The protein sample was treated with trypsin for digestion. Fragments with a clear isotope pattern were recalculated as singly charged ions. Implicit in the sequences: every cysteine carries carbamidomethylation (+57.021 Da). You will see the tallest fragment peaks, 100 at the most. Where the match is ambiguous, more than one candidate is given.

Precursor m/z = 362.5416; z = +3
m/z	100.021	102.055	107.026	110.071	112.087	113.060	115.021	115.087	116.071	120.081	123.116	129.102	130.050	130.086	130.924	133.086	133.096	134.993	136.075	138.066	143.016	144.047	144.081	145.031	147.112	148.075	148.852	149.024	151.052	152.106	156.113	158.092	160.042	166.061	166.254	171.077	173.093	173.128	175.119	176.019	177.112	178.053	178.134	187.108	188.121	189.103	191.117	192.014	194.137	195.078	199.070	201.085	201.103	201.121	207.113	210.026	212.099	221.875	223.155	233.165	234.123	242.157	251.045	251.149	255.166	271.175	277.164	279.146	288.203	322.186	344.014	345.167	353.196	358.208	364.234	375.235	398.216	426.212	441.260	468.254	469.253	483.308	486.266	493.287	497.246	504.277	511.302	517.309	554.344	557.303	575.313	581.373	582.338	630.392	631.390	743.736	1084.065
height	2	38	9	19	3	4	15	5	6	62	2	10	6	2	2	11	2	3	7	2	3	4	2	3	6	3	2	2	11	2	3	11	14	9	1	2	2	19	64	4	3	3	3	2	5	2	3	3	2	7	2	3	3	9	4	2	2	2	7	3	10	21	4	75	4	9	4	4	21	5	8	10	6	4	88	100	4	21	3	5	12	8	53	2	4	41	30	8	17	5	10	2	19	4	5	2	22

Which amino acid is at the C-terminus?
Arginine (R).

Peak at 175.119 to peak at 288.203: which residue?
Observed difference: 113.084. Matching residue: leucine or isoleucine (L/I). Residue mass: 113.084.

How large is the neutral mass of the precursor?
That works out to 1084.603 Da: (m/z − 1.00728) × 3.

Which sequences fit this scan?
LHLFAESLR, 0.99

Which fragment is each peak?
175.119 y1 +R; 288.203 y2 +L; 375.235 y3 +S; 188.121 y3^2; 504.277 y4 +E; 575.313 y5 +A; 251.149 b2 +LH; 364.234 b3 +L; 511.302 b4 +F; 582.338 b5 +A; 158.092 y1-NH3; 271.175 y2-NH3; 358.208 y3-NH3; 486.266 y4-H2O; 557.303 y5-H2O; 493.287 b4-H2O; 223.155 a2; 483.308 a4; 554.344 a5; 173.093 AE-CO internal; 173.128 SL-CO internal; 201.085 AE internal; 201.121 SL internal; 398.216 HLF internal; 469.253 HLFA internal; 102.055 E immonium; 110.071 H immonium; 112.087 R-NH3 immonium; 120.081 F immonium

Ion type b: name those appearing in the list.
b2, b3, b4 and b5.

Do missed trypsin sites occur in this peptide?
Missed cleavages: none.